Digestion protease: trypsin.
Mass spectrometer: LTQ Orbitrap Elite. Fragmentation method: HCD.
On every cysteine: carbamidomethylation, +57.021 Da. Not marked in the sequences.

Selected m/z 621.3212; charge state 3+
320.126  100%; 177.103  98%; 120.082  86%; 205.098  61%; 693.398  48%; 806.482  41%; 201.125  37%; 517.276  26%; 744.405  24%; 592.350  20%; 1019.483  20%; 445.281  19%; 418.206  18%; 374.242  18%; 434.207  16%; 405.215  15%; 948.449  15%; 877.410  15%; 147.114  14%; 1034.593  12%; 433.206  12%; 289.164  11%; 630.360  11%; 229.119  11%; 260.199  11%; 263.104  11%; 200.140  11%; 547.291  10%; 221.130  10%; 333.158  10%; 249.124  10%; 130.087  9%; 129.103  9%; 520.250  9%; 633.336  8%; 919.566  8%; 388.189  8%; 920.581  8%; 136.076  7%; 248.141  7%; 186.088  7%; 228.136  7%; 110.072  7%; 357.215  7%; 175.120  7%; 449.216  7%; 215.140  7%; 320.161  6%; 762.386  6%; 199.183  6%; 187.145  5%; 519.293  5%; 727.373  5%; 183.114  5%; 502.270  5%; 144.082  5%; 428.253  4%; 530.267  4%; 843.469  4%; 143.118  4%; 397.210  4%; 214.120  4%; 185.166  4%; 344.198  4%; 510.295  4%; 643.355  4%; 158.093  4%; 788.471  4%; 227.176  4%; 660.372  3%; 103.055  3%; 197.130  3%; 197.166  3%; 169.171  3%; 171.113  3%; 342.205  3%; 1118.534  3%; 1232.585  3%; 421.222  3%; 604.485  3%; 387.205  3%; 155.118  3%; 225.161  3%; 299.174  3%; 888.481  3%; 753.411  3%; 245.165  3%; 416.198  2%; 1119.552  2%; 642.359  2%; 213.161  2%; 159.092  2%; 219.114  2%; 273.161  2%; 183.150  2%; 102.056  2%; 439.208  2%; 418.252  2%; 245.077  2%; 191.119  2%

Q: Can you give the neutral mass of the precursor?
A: Using (m/z − 1.00728) × 3, the mass is 1860.942 Da.

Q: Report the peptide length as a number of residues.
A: A total of 18 residues.

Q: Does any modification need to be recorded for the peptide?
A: Yes. Present: cyclisation to pyroglutamate on the N-terminus.

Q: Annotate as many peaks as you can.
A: y1 +R (175.12), y3 +GG (289.16), y4 +E (418.21), y5 +V (517.28), y6 +L (630.36), y7 +N (744.41), y8 +V (843.47), b4 (449.22), b5 +A (520.25), b6 +L (633.34), b7 +E (762.39), b8 +D (877.41), b8 2+ (439.21), b9 +A (948.45), b10 +A (1019.48), b12 +VN (1232.59), y1-NH3 (158.09), y7-NH3 (727.37), a2 (183.11), a4 (421.22), immonium E (102.06), immonium H (110.07)

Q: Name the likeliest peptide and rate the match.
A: (pyro)-QVTHALEDAAVNLVEGGR
Reliability: very high, 99%
Looks chimeric with: GFDILTFANIK (2+, m/z 619.85): y1 (147.11), b2 (205.10), y2 (260.20), b3 (320.13), y3 (374.24), y4 (445.28), y5 (592.35), y6 (693.40), y7 (806.48), y8 (919.57), y9 (1034.59)